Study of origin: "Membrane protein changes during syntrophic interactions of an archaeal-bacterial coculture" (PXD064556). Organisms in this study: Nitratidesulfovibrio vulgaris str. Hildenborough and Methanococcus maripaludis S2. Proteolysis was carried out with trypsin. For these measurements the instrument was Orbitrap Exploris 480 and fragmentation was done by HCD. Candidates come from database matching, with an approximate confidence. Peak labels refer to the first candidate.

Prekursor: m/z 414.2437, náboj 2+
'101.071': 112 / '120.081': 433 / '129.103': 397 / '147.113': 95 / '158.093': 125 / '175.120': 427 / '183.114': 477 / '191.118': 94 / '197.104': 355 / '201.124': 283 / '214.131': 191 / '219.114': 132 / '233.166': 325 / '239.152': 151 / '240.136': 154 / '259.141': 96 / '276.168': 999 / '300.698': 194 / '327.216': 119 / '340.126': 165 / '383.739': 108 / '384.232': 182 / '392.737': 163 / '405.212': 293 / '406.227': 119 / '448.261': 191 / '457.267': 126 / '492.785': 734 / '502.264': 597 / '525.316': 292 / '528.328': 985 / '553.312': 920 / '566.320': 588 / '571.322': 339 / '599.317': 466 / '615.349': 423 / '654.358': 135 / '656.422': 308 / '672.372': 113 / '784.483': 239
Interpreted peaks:
- 175.120: y1 +R
- 571.322: y5
- 158.093: y1-NH3
- 214.131: y2-H2O
- 327.216: y3-H2O
- 553.312: y5-H2O
- 239.152: b2-H2O
- 240.136: b2-NH3
- 101.071: Q immonium
Likeliest peptide: KQPELGR - highly likely, 90%
Precursor mass error: +8.1 ppm | Bonds covered: 2 of 6 | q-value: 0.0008 | Protein match: Conserved domain protein (DVU_3002, Q726V4) | Residues: 332-338